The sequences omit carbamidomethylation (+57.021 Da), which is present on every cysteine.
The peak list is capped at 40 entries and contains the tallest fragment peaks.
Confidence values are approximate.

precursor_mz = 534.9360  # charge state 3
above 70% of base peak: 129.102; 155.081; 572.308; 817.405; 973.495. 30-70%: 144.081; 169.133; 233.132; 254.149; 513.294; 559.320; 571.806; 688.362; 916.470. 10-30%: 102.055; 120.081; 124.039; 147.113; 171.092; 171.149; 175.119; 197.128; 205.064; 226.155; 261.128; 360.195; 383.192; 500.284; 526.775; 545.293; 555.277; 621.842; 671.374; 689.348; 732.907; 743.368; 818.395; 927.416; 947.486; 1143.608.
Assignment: KAEPELNFETEAPK (60%); or something else (40%)
Neutral mass: 1601.786 Da
Labelled peaks: 147.113 -> y1, 545.293 -> y5, 555.277 -> b5, 129.102 -> y1-H2O, 226.155 -> y2-H2O, 383.192 -> b7-NH3²⁺, 102.055 -> immonium E, 120.081 -> immonium F

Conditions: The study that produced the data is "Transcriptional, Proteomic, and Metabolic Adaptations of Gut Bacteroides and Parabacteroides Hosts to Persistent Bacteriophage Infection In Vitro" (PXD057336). The peptides result from digestion with trypsin. Tandem mass spectra were obtained on Orbitrap Exploris 480 by means of HCD fragmentation.